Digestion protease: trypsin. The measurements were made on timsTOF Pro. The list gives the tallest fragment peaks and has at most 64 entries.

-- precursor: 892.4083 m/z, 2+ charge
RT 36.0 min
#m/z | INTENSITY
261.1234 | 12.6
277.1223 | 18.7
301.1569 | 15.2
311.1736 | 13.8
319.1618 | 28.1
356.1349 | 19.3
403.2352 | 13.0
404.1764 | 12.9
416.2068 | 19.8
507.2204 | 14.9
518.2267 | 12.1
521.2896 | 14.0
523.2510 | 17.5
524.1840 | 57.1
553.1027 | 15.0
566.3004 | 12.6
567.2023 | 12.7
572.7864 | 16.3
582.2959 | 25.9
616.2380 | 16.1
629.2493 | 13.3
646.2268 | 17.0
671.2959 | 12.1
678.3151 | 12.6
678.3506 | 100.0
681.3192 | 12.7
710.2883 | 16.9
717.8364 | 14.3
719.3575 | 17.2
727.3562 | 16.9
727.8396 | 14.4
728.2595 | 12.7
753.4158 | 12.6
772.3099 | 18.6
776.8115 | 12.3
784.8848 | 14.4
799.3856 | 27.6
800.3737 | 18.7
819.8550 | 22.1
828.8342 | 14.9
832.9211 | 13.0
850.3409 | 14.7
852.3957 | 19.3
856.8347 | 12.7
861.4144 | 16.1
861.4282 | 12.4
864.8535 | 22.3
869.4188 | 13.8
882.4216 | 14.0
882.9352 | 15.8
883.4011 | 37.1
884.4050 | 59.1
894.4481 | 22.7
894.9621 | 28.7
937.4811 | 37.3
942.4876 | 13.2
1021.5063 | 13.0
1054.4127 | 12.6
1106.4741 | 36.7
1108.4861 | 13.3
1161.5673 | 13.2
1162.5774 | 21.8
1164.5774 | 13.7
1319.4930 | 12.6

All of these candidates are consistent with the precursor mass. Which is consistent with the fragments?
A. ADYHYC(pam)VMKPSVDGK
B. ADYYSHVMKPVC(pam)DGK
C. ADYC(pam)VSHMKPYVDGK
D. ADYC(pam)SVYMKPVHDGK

(C)
b and y ion matches: 4 for A, 3 for B, 9 for C and 5 for D.

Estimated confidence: 0.99
Peaks accounted for: 319.16 y3 | 524.18 b4 | 572.79 y10-NH3^2 | 678.35 y6 | 710.29 b6 | 717.84 y12^2 | 799.39 y13^2 | 883.40 precursor-H2O^2 | 937.48 y8 | 1106.47 b9 | 1161.57 y10